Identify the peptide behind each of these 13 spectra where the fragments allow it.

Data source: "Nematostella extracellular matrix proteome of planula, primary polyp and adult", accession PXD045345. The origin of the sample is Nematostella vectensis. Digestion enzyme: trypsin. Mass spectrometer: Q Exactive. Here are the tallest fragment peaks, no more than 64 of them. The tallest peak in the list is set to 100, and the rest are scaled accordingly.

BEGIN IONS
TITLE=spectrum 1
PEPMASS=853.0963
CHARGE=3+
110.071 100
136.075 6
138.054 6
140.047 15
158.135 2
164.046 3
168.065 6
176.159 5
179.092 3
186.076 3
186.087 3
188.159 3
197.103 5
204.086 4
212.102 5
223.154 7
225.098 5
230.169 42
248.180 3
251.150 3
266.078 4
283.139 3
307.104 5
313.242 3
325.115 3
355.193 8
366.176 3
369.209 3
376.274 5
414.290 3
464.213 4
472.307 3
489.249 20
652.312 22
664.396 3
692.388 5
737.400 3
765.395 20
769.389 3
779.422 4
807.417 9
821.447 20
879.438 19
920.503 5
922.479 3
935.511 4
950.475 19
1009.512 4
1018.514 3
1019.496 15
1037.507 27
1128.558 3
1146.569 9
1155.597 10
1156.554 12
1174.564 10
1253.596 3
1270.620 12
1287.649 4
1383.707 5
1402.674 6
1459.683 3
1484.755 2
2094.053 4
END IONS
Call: [TMT6plex]-GSDYINASHIDGYNK[TMT6plex]PNAY
Estimated probability: 99%
Runners-up: none
PTMs: a TMT 6/10/11-plex tag on the N-terminus and a TMT 6/10/11-plex tag on K15
Protein's organism: Nematostella vectensis
Identified fragments:
y4 464.21
y6 935.51
y8 1155.60
y9 1270.62
y10 1383.71
b3 489.25
b4 652.31
b5 765.40
b6 879.44
b7 950.48
b8 1037.51
b9 1174.56
b10 1287.65
b11 1402.67
b12 1459.68
b15 2094.05
y9-NH3 1253.60
b8-H2O 1019.50
b9-H2O 1156.55
a5 737.40
a7 922.48
a8 1009.51
a9 1146.57
internal NA 186.09
internal SH-CO 197.10
internal PN 212.10
internal HI-CO 223.15
internal SH 225.10
internal HI 251.15
internal PNA 283.14
internal HID 366.18
internal NK[TMT6plex] 472.31
internal GYNK[TMT6plex] 692.39
immonium H 110.07
immonium Y 136.08
cleaved tag 230.17

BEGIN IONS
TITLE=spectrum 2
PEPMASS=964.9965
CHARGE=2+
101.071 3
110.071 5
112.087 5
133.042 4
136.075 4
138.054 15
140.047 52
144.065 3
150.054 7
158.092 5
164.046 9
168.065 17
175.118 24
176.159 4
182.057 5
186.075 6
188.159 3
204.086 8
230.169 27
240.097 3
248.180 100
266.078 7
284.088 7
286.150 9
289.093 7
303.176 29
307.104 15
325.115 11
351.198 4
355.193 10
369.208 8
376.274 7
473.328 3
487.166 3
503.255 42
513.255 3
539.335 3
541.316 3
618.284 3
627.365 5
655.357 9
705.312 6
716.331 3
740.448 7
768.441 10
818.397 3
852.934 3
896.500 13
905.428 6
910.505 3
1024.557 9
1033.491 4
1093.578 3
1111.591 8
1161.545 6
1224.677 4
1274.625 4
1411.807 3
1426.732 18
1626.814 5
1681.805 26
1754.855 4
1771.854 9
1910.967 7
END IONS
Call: [TMT6plex]-Q[Ammonia-loss]ISNLQQSISDAEQR
Estimated probability: 45%
Runners-up: [TMT6plex]-QISN[Ammonia-loss]LQQSISDAEQR (25%); something else (30%)
These differ only in where the modification sits.
Identified fragments under the best match:
y1 175.12
y2 303.18
y4 503.26
y5 618.28
y6 705.31
y7 818.40
y8 905.43
y9 1033.49
y10 1161.55
y11 1274.63
b3 541.32
b4 655.36
b5 768.44
b6 896.50
b7 1024.56
b8 1111.59
b9 1224.68
b11 1426.73
b13 1626.81
b14 1754.86
y1-NH3 158.09
y2-NH3 286.15
b8-H2O 1093.58
a4 627.37
a5 740.45
immonium Q 101.07
immonium R-NH3 112.09
cleaved tag 230.17

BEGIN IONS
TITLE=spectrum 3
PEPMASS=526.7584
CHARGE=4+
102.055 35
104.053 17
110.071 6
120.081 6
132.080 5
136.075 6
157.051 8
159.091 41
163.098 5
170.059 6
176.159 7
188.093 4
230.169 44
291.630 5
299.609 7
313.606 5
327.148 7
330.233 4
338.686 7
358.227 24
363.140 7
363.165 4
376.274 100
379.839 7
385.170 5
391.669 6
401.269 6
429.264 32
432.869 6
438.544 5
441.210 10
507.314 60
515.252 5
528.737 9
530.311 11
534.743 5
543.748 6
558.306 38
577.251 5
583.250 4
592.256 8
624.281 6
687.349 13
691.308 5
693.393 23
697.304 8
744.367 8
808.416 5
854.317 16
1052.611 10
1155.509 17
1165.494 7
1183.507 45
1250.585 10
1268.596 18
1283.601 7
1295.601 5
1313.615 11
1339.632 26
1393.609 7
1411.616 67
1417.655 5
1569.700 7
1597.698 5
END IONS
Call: unknown

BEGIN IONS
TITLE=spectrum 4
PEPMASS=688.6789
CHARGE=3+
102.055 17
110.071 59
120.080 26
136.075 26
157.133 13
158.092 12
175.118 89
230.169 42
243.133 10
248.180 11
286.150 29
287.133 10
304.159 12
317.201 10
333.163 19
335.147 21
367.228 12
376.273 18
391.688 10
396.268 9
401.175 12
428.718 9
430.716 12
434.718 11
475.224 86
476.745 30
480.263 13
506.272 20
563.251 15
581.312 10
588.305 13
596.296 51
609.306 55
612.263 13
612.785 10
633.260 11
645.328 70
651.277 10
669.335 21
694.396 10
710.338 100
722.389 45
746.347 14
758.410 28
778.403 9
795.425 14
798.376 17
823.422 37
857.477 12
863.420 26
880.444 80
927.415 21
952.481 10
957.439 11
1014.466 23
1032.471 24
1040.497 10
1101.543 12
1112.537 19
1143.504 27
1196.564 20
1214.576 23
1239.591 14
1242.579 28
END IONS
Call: [TMT6plex]-HNDNLGAALEEYSMLR via the M+2 peak
Estimated probability: 99%
Runners-up: none
PTMs: a TMT 6/10/11-plex tag on the N-terminus
Protein's organism: Nematostella vectensis
Identified fragments:
y1 175.12
y4 506.27
y5 669.34
y6 798.38
y7 927.42
y8 1040.50
y11 1239.59
b1 367.23
b3 596.30
b4 710.34
b5 823.42
b6 880.44
y1-NH3 158.09
b6-NH3 863.42
a5 795.43
immonium E 102.06
immonium H 110.07
immonium Y 136.08
cleaved tag 230.17

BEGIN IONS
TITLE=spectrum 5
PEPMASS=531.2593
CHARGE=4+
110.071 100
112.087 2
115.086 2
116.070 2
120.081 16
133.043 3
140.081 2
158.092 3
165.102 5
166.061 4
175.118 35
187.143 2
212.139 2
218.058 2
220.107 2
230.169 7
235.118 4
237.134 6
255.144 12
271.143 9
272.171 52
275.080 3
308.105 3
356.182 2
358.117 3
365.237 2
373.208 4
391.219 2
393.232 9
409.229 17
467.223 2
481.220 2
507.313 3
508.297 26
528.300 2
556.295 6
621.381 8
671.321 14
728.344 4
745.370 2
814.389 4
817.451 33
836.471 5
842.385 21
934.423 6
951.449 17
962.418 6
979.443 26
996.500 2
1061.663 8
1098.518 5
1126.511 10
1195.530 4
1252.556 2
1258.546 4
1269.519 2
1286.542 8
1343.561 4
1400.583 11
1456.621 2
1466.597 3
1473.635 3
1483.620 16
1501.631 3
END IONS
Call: [TMT6plex]-YYN[Deamidated]GNHFC[Carbamidomethyl]GGTLVHPR
Estimated probability: 99%
Runners-up: none
PTMs: a TMT 6/10/11-plex tag on the N-terminus, deamidation on N3 and carbamidomethylation on C8
Protein's organism: Nematostella vectensis
Identified fragments:
y1 175.12
y2 272.17
y3 409.23
y4 508.30
y5 621.38
y8 836.47
y9 996.50
b1 393.23
b2 556.30
b3 671.32
b4 728.34
b5 842.39
b6 979.44
b7 1126.51
b8 1286.54
b9 1343.56
b10 1400.58
b11 1501.63
y1-NH3 158.09
y2-NH3 255.14
y3-H2O 391.22
b6-NH3 962.42
b6-H2O^2+ 481.22
b8-NH3 1269.52
b11-H2O 1483.62
a1 365.24
a2 528.30
a5 814.39
a6 951.45
a7 1098.52
a8 1258.55
a11 1473.64
internal C[Carbamidomethyl]G 218.06
internal HP 235.12
internal VH 237.13
internal C[Carbamidomethyl]GG 275.08
internal FC[Carbamidomethyl] 308.11
immonium H 110.07
immonium R-NH3 112.09
immonium F 120.08
immonium C(cam) 133.04
cleaved tag 230.17

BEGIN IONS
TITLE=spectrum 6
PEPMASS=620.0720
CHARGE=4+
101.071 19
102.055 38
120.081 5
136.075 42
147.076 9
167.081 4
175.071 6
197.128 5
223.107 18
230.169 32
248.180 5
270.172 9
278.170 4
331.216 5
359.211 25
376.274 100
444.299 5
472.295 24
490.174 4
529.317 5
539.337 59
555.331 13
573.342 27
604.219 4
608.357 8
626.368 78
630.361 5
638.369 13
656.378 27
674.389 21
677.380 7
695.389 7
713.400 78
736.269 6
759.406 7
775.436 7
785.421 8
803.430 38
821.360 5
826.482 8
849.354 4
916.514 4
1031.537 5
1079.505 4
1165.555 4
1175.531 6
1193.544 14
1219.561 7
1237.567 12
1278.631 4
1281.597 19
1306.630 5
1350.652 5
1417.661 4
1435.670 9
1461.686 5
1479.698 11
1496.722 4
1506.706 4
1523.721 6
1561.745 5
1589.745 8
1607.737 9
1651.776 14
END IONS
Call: [TMT6plex]-ELTTEIDNNIEQISSYK[TMT6plex] plus a sodium ion in place of a proton (+21.982 Da), site not determined
Estimated probability: 90%
Runners-up: none
Protein's organism: Homo sapiens
Identified fragments:
y1 376.27
y2 539.34
y2^2+ 270.17
y3 626.37
y4 713.40
y5 826.48
b1 359.21
b2 472.30
b3 573.34
b4 674.39
b5 803.43
b6 916.51
b9 1281.60
b11 1523.72
b12 1651.78
y3-H2O 608.36
y4-H2O 695.39
b3-H2O 555.33
b4-H2O 656.38
b5-H2O 785.42
b11-NH3 1506.71
a1 331.22
a2 444.30
a5 775.44
internal SS-CO 147.08
internal SS 175.07
immonium Q 101.07
immonium E 102.06
immonium Y 136.08
cleaved tag 230.17

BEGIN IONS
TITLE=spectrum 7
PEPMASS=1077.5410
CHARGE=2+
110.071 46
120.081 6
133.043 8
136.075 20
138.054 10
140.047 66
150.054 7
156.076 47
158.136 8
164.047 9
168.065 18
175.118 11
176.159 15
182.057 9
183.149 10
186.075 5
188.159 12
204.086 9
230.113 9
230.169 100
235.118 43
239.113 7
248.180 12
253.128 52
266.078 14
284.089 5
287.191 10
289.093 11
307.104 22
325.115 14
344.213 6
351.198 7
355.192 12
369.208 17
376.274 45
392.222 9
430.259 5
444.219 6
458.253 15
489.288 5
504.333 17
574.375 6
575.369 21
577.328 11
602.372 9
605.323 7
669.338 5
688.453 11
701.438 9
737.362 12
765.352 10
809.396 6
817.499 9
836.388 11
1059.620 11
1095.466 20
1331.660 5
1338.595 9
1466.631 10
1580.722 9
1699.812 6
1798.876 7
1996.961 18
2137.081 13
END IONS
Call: [TMT6plex]-GGNFC[Carbamidomethyl]AGSDLQ[Deamidated]ELAQK[TMT6plex]
Estimated probability: 90%
Runners-up: none
PTMs: a TMT 6/10/11-plex tag on the N-terminus, carbamidomethylation on C5, deamidation on Q11 and a TMT 6/10/11-plex tag on K16
Protein's organism: Nematostella vectensis
Identified fragments:
y1 376.27
y2 504.33
y3 575.37
y4 688.45
y5 817.50
y7 1059.62
b1 287.19
b2 344.21
b3 458.25
b4 605.32
b5 765.35
b6 836.39
b9 1095.47
b12 1466.63
a3 430.26
a4 577.33
a5 737.36
internal C[Carbamidomethyl]AG 289.09
immonium F 120.08
immonium C(cam) 133.04
cleaved tag 230.17

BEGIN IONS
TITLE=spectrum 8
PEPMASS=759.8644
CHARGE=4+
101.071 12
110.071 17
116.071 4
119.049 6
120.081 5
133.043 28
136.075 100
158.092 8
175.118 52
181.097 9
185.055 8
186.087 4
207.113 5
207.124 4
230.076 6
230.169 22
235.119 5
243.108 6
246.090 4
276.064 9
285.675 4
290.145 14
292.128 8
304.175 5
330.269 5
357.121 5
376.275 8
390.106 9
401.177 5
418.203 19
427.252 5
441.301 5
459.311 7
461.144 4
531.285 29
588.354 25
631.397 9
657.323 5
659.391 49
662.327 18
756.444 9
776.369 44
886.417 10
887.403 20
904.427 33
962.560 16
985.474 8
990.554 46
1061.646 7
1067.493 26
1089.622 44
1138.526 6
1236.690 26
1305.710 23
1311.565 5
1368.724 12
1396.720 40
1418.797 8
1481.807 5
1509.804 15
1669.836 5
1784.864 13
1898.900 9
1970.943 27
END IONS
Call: K[TMT6plex]TEAPPHVFC[Carbamidomethyl]IC[Carbamidomethyl]DNAYQNMLQDR
Estimated probability: 98%
Runners-up: none
PTMs: a TMT 6/10/11-plex tag on K1, carbamidomethylation on C10 and carbamidomethylation on C12
Identified fragments:
y1 175.12
y2 290.15
y3 418.20
y4 531.29
y5 662.33
y6 776.37
y7 904.43
y8 1067.49
y9 1138.53
b2 459.31
b3 588.35
b4 659.39
b5 756.44
b6^2+ 427.25
b7 990.55
b8 1089.62
b9 1236.69
b10 1396.72
b11 1509.80
b12 1669.84
b13 1784.86
b14 1898.90
b15^2+ 985.47
b15^3+ 657.32
y1-NH3 158.09
y3-NH3 401.18
y7-H2O 886.42
y7-NH3 887.40
b2-H2O 441.30
b3-H2O^2+ 285.68
a1 330.27
a4 631.40
a7 962.56
a10 1368.72
a11 1481.81
internal NA 186.09
internal PH-CO 207.12
internal DN 230.08
internal PH 235.12
internal QN 243.11
internal NM 246.09
internal C[Carbamidomethyl]D 276.06
internal YQ 292.13
internal C[Carbamidomethyl]DN 390.11
internal C[Carbamidomethyl]DNA 461.14
immonium Q 101.07
immonium H 110.07
immonium F 120.08
immonium C(cam) 133.04
immonium Y 136.08
cleaved tag 230.17

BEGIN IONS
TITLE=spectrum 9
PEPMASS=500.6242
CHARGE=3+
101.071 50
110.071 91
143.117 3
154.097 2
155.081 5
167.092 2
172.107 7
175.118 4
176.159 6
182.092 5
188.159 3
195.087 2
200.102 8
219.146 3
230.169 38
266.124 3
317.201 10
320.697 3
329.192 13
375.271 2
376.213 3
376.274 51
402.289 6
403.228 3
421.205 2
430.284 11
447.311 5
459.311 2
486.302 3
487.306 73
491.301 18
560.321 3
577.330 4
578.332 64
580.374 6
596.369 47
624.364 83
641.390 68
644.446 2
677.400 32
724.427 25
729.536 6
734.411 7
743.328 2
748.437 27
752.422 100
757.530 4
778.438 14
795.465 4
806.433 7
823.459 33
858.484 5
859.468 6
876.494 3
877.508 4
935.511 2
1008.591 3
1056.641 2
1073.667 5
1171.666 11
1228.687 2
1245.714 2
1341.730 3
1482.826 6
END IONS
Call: [TMT6plex]-SIGHQAVSDK[TMT6plex]
Estimated probability: 99%
Runners-up: none
PTMs: a TMT 6/10/11-plex tag on the N-terminus and a TMT 6/10/11-plex tag on K10
Protein's organism: Nematostella vectensis
Identified fragments:
y1 376.27
y2 491.30
y3 578.33
y4 677.40
y5 748.44
y6 876.49
b1 317.20
b2 430.28
b3 487.31
b4 624.36
b5 752.42
b6 823.46
y3-H2O 560.32
y6-H2O 858.48
y6-NH3 859.47
b5-H2O 734.41
b6-NH3 806.43
b6-H2O^2+ 403.23
a2 402.29
a3 459.31
a4 596.37
a5 724.43
a6 795.47
internal GH-CO 167.09
internal QA-CO 172.11
internal GH 195.09
internal QA 200.10
internal HQ 266.12
immonium Q 101.07
immonium H 110.07
cleaved tag 230.17

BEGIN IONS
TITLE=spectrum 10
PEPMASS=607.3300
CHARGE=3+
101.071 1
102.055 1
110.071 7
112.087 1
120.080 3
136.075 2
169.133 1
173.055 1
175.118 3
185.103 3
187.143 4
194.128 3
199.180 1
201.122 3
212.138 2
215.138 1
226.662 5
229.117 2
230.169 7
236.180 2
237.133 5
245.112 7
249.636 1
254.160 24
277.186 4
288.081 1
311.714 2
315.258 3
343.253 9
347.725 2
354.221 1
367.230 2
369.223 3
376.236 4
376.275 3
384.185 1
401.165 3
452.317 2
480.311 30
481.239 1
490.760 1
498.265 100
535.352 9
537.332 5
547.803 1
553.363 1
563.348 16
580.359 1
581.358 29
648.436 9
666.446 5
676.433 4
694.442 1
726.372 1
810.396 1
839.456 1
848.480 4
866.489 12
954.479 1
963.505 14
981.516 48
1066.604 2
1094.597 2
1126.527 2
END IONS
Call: [TMT6plex]-LHTLGDDLLDPRPE
Estimated probability: 99%
Runners-up: none
PTMs: a TMT 6/10/11-plex tag on the N-terminus
Protein's organism: Nematostella vectensis
Identified fragments:
y2 245.11
y4 498.27
y4^2+ 249.64
y6 726.37
y7 839.46
y8 954.48
y10 1126.53
b1 343.25
b2 480.31
b3 581.36
b4 694.44
b4^2+ 347.73
b5^2+ 376.24
b6 866.49
b7 981.52
b8 1094.60
b8^2+ 547.80
y3-NH3 384.19
y4-NH3 481.24
b3-H2O 563.35
b4-H2O 676.43
b5-H2O^2+ 367.23
b6-H2O 848.48
b7-H2O 963.51
a1 315.26
a2 452.32
a3 553.36
a4 666.45
a8 1066.60
internal GD 173.06
internal TL-CO 187.14
internal DL-CO 201.12
internal TL 215.14
internal DL 229.12
internal PR 254.16
internal GDD 288.08
internal LGDD 401.17
immonium E 102.06
immonium H 110.07
immonium R-NH3 112.09
cleaved tag 230.17

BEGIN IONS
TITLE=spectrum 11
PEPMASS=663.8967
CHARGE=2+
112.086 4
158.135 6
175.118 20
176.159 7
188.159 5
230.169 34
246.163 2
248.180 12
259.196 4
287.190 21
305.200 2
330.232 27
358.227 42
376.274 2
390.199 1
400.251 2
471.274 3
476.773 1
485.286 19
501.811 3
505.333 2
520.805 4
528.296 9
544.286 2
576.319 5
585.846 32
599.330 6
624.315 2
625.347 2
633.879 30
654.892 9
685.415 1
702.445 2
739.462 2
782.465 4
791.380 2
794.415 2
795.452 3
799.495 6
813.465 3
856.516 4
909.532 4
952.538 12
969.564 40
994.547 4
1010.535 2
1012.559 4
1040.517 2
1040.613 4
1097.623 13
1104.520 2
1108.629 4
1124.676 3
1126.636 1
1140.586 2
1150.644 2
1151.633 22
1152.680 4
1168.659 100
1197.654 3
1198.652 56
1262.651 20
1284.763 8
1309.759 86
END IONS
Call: [TMT6plex]-GAP[Oxidation]GPP[Oxidation]GK[TMT6plex]R
Estimated probability: 75%
Runners-up: something else (25%)
Identified fragments:
y1 175.12
y4 702.45
y5 799.50
y5^2+ 400.25
y6 856.52
y7 969.56
y7^2+ 485.29
y8^2+ 520.81
b1 287.19
b2 358.23
b3 471.27
b4 528.30
b5 625.35
b8 1152.68
y4-NH3 685.42
y5-NH3 782.47
y7-NH3 952.54
y7-NH3^2+ 476.77
a1 259.20
a2 330.23
a8 1124.68
precursor-H2O^2+ 654.89
internal P[Oxidation]GPP[Oxidation]GK[TMT6plex] 795.45
immonium R-NH3 112.09
cleaved tag 230.17

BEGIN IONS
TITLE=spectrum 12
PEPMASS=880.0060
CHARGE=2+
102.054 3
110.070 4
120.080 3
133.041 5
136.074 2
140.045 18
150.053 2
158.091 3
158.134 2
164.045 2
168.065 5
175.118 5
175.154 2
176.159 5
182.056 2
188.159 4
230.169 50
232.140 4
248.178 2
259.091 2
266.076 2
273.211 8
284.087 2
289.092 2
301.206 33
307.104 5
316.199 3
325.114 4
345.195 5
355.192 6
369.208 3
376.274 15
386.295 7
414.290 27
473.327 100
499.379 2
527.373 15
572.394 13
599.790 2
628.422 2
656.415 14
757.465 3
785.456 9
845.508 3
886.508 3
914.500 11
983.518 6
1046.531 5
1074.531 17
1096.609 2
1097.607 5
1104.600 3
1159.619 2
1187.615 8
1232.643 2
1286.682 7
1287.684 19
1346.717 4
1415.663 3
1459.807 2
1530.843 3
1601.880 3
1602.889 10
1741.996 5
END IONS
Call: [TMT6plex]-AILEEEC[Carbamidomethyl]IVPK[TMT6plex]
Estimated probability: 99%
Runners-up: none
PTMs: a TMT 6/10/11-plex tag on the N-terminus, carbamidomethylation on C7 and a TMT 6/10/11-plex tag on K11
Protein's organism: Nematostella vectensis
Identified fragments:
y1 376.27
y2 473.33
y3 572.39
y5 845.51
y8 1232.64
b1 301.21
b2 414.29
b3 527.37
b4 656.42
b5 785.46
b6 914.50
b7 1074.53
b8 1187.62
b9 1286.68
a1 273.21
a2 386.30
a3 499.38
a4 628.42
a5 757.47
a6 886.51
a7 1046.53
a8 1159.62
internal EE 259.09
immonium E 102.05
immonium C(cam) 133.04
cleaved tag 230.17

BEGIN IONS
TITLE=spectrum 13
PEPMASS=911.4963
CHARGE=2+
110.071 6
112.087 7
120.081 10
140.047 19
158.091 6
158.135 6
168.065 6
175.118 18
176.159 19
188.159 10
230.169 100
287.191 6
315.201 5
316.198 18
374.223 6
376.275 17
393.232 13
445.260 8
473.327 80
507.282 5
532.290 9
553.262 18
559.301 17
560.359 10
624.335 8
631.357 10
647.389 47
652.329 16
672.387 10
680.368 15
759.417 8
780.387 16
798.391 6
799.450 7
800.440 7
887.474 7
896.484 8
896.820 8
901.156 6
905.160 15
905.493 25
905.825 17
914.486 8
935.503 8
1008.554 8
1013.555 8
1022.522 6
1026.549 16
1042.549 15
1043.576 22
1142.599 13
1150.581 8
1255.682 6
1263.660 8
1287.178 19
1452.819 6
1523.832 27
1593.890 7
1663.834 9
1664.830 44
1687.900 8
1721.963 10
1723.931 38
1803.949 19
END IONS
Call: [TMT6plex]-GSGQIQNVELSFGTR
Estimated probability: 90%
Runners-up: none
PTMs: a TMT 6/10/11-plex tag on the N-terminus
Protein's organism: Nematostella vectensis
Identified fragments:
y1 175.12
y6 680.37
y9 1022.52
y10 1150.58
y11 1263.66
b1 287.19
b2 374.22
b4 559.30
b5 672.39
b6 800.44
b7 914.49
b8 1013.56
b9 1142.60
b10 1255.68
y1-NH3 158.09
b7-H2O 896.48
immonium R-NH3 112.09
immonium F 120.08
cleaved tag 230.17